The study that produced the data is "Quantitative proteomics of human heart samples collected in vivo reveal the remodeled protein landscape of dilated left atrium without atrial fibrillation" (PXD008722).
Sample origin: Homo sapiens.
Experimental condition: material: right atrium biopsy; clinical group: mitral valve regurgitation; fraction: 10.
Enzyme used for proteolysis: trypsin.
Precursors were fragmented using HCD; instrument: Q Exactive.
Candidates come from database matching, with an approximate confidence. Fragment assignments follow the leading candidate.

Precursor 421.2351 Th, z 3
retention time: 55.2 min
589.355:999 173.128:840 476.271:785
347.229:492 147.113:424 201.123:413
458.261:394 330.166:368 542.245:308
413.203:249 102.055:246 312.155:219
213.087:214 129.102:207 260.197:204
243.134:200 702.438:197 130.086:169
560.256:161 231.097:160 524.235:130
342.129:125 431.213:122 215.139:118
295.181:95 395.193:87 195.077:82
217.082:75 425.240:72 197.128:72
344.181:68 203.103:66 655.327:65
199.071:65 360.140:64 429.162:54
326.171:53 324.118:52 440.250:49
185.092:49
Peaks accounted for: 147.113 -> y1 | 260.197 -> y2 | 347.229 -> y3 | 476.271 -> y4 | 589.355 -> y5 | 295.181 -> y5(2+) | 702.438 -> y6 | 201.123 -> b2 | 330.166 -> b3 | 431.213 -> b4 | 560.256 -> b5 | 129.102 -> y1-18 | 130.086 -> y1-17 | 458.261 -> y4-18 | 312.155 -> b3-18 | 413.203 -> b4-18 | 542.245 -> b5-18 | 655.327 -> b6-18 | 173.128 -> a2 | 199.071 -> ES-18 internal | 203.103 -> ET-28 internal | 213.087 -> ET-18 internal | 215.139 -> LE-28 internal | 217.082 -> ES internal | 231.097 -> ET internal | 243.134 -> LE internal | 326.171 -> LET-18 internal | 342.129 -> ETE-18 internal | 344.181 -> LET internal | 360.140 -> ETE internal | 102.055 -> imm E
Hits:
  SLETEILESLK - 0.99
Modified residues: none | Molecular formula: C55H96N12O21 | Calculated monoisotopic mass: 1260.6813 Da | Share of listed intensity explained: 93% | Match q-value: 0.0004 | From protein: Nestin (NES, P48681) | Location: 820-830